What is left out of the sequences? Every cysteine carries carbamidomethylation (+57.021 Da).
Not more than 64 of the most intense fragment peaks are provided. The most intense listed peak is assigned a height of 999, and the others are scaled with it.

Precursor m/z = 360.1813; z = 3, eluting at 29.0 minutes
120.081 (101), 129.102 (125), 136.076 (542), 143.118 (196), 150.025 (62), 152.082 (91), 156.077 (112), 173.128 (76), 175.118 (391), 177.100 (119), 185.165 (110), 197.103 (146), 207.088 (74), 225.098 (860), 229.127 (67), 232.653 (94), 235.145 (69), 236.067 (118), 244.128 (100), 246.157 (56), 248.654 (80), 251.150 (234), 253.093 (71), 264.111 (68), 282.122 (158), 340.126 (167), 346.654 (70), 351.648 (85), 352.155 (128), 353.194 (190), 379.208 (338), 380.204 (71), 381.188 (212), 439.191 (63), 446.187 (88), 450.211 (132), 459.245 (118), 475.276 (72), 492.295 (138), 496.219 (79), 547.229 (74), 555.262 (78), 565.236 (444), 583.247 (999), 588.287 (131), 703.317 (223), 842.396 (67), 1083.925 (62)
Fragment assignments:
175.118 → y1 +R
459.245 → y3 +FH
588.287 → y4 +E
703.317 → y5 +D
185.165 → a2
120.081 → immonium F
136.076 → immonium Y
Top candidate: IVYDEFHR - 98%
Molecular formula: C50H71N13O14; Monoisotopic mass: 1077.5243 Da; Share of listed intensity explained: 20%; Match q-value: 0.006; From protein: IcmB (DotO) (icmB, Q5ZYB6); Residues: 800-807; Organism: Legionella pneumophila

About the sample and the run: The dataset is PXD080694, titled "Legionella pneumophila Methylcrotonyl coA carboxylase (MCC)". The study's record names Legionella pneumophila subsp. pneumophila and Legionella pneumophila subsp. pneumophila str. Philadelphia 1. Conditions of this sample: strain: Philadelphia 1 (ATCC 33152); extract: StrepXT affinity purification, SDS-PAGE gel band. The protease here was trypsin. Data acquired on Orbitrap Exploris 240.